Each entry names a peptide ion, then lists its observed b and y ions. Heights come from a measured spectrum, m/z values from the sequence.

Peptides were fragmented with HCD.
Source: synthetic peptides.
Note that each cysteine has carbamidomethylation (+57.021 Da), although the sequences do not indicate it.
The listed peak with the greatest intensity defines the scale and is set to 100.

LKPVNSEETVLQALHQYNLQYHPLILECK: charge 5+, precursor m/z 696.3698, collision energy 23
794.42  100 y19 3+
756.72  40 y18 3+
827.44  32 y20 3+
861.12  31 y21 3+
242.19  28 b2
904.14  22 y22 3+
714.04  18 y17 3+
307.14  15 y2
872.49  14 y7
998.52  13 b9
978.49  10 y15 2+
897.47  9 b8
690.36  9 y16 3+
1097.58  9 b10
652.66  8 y15 3+
768.43  8 b7
499.76  6 b9 2+
845.93  6 y13 2+
449.24  5 b8 2+
909.96  5 y14 2+
384.72  4 b7 2+
764.40  4 y12 2+
586.81  3 y9 2+
552.35  3 b5
436.75  3 y7 2+
1070.55  3 y17 2+
639.38  3 b6
707.38  3 y11 2+
147.11  3 y1
505.28  3 y8 2+
650.84  2 y10 2+
1009.55  2 y8
549.30  2 b10 2+
438.31  2 b4
1014.18  2 y25 3+
1172.61  2 y9
947.15  2 y23 3+
320.19  2 b6 2+
705.39  2 b13 2+
1035.04  2 y16 2+
669.87  1 b12 2+
976.16  1 y24 3+
605.84  1 b11 2+
1210.67  1 b11
1191.13  1 y19 2+
276.68  1 b5 2+
549.27  1 y4
436.19  1 y3
662.35  1 y5
1033.04  1 b18 2+
939.50  1 b24 3+
894.49  1 b16 2+

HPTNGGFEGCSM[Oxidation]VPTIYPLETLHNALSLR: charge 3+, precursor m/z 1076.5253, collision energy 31
1363.77  100 y12
235.12  47 b2
682.39  36 y12 2+
1526.83  30 y13
1390.55  24 b13
810.46  23 y7
763.92  20 y13 2+
1838.02  20 y16
1291.48  17 b12
673.40  16 y6
1057.42  15 b10
1024.59  14 y9
711.32  11 b7
449.20  11 b9 2+
1266.72  11 y11
840.36  10 b8
923.54  9 y8
564.25  8 b6

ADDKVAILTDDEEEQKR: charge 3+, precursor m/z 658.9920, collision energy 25
723.86  100 y12 2+
773.39  71 y13 2+
713.38  39 b7
631.80  37 y10 2+
575.25  30 y9 2+
529.26  26 b5
467.22  25 y7 2+
688.34  24 y11 2+
826.47  21 b8
1048.45  19 y8
1149.50  19 y9
600.30  18 b6
689.36  17 y5
894.95  14 y15 2+
175.12  14 y1
409.70  13 y6 2+
837.44  13 y14 2+
933.43  11 y7
430.19  11 b4
818.40  11 y6
560.32  11 y4
187.07  7 b2
431.27  7 y3
345.18  7 y5 2+
524.73  6 y8 2+
302.10  6 b3
1157.57  5 b11
464.26  4 b9 2+
1042.54  4 b10
303.21  4 y2
413.74  4 b8 2+
1262.59  3 y10
521.77  3 b10 2+
280.66  3 y4 2+

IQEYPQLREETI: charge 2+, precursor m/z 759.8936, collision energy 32
985.53  100 y8
242.15  57 b2
1277.64  47 y10
760.42  40 y6
371.19  40 b3
759.37  38 b6
1148.59  29 y9
694.35  12 b11 2+
493.27  12 y8 2+
647.34  6 y5
534.26  5 b4
233.15  4 y2

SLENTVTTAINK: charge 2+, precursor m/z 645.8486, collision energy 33
647.37  100 y6
201.12  97 b2
261.16  64 y2
746.44  48 y7
961.53  38 y9
1090.57  35 y10
546.32  34 y5
374.24  30 y3
847.49  28 y8
445.28  28 y4
330.17  18 b3
147.11  12 y1
545.26  11 b5
444.21  7 b4
602.33  2 y11 2+
644.33  1 b6
745.37  1 b7

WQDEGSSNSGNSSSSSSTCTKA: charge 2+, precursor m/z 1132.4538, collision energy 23
315.15  100 b2
1102.47  76 y11
928.40  75 y9
1273.53  71 y13
667.31  71 y6
580.28  69 y5
1360.56  68 y14
1015.44  68 y10
754.34  65 y7
479.23  64 y4
841.37  59 y8
559.21  57 b4
1949.76  55 y20
1705.69  46 y18
218.15  46 y2
430.17  45 b3
1561.64  43 y16
1474.61  41 y15
319.20  41 y3
975.38  37 y20 2+
1648.67  30 y17
904.34  28 b8
991.38  24 b9
1216.51  24 y12
1039.41  23 y21 2+
1162.44  22 b11
1834.74  20 y19
1249.47  19 b12
616.24  16 b5
790.30  16 b7
703.27  16 b6
1336.50  14 b13
917.87  12 y19 2+
1048.40  11 b10
1423.54  10 b14
1597.60  10 b16
1087.93  10 b21 2+
853.35  8 y18 2+
1510.57  7 b15
1684.63  7 b17
824.84  5 y17 2+

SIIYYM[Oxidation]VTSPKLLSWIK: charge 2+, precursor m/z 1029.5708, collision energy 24
872.97  100 y14 2+
1172.70  70 y10
987.49  46 b8
984.62  40 y8
929.51  40 y15 2+
1581.87  39 y13
201.12  38 b2
791.44  37 y13 2+
314.21  37 b3
147.11  33 y1
260.20  32 y2
709.91  29 y12 2+
477.27  27 b4

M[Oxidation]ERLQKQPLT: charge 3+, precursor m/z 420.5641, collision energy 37
120.07  100 y1
674.33  40 b5
802.42  34 b6
465.74  32 b7 2+
433.19  15 b3
330.20  13 y3
401.72  9 b6 2+
546.27  8 b4
233.15  8 y2
514.27  7 b8 2+
930.48  6 b7
458.26  5 y4
556.82  5 y9 2+
277.09  3 b2
337.67  3 b5 2+
217.10  3 b3 2+
586.36  2 y5

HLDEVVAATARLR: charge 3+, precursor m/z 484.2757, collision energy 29
600.84  100 y11 2+
657.38  64 y12 2+
251.15  39 b2
543.32  19 y10 2+
478.80  10 y9 2+
175.12  8 y1
594.29  6 b5
429.27  5 y8 2+
495.22  3 b4
366.18  3 b3
379.74  2 y7 2+
693.36  2 b6
582.31  2 b11 2+
638.85  2 b12 2+
758.46  2 y7
344.22  1 y6 2+
347.18  1 b6 2+
616.39  1 y5
687.43  1 y6
382.70  1 b7 2+
288.20  1 y2
764.39  1 b7
515.34  1 y4
308.70  1 y5 2+
857.53  1 y8
418.22  1 b8 2+
468.74  1 b9 2+
258.17  1 y4 2+
835.43  1 b8
444.30  1 y3
297.65  1 b5 2+

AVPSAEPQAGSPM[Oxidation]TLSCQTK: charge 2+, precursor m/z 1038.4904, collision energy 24
953.44  100 y18 2+
761.36  25 y14 2+
1521.70  23 y14
555.28  12 b6
1081.50  7 y9
1225.56  7 y11
623.28  6 y5
995.48  4 b11
1296.59  3 y12
851.43  3 b9
1168.53  2 y10
426.23  2 b5
536.25  2 y4
1650.75  2 y15
780.39  1 b8
825.88  1 y15 2+
908.45  1 b10
1453.70  1 b15
837.41  1 y7
1002.97  1 y19 2+
861.40  1 y16 2+
736.37  1 y6
248.16  1 y2
376.22  1 y3
1340.62  1 b14
147.11  1 y1
984.45  1 y8
171.11  1 b2
652.33  1 b7
1540.73  1 b16
355.20  1 b4
268.17  1 b3